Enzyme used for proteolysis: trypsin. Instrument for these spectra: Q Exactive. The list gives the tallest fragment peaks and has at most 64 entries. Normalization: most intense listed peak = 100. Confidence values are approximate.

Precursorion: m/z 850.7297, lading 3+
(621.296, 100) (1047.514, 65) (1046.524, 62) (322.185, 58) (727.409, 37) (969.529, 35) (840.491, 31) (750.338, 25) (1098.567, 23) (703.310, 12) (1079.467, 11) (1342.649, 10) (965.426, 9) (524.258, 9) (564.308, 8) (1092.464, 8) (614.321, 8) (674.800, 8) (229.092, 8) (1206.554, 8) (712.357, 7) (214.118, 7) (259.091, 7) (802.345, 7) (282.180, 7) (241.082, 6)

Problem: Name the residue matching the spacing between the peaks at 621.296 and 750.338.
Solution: The distance between the peaks is 129.042, which fits the residue mass of glutamate (E), 129.043.

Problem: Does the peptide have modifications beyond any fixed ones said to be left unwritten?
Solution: No reportable modification.

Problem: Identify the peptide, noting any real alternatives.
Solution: LRQESLLEEEDENNTEPSDFR (90%)

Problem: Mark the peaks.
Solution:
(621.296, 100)[y5] (1047.514, 65)[unknown] (1046.524, 62)[unknown] (322.185, 58)[y2] (727.409, 37)[b6] (969.529, 35)[b8] (840.491, 31)[b7] (750.338, 25)[y6] (1098.567, 23)[b9] (703.310, 12)[unknown] (1079.467, 11)[y9] (1342.649, 10)[b11] (965.426, 9)[y8] (524.258, 9)[unknown] (564.308, 8)[unknown] (1092.464, 8)[unknown] (614.321, 8)[b5] (674.800, 8)[unknown] (229.092, 8)[internal NN] (1206.554, 8)[unknown] (712.357, 7)[unknown] (214.118, 7)[unknown] (259.091, 7)[internal EE] (802.345, 7)[unknown] (282.180, 7)[unknown] (241.082, 6)[internal EE-H2O]

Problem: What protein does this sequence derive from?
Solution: Centromere DNA-binding protein complex CBF3 subunit B (CEP3, P40969), residues 571 to 591.

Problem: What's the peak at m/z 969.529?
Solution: The ion observed at m/z 969.529 is b8. It represents the first 8 residues (LRQESLLE), charge 1+.

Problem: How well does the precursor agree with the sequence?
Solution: The mass error is +6.1 ppm, as the calculated m/z is 850.7245.

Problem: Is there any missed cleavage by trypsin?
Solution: Total missed: 1 (after R2).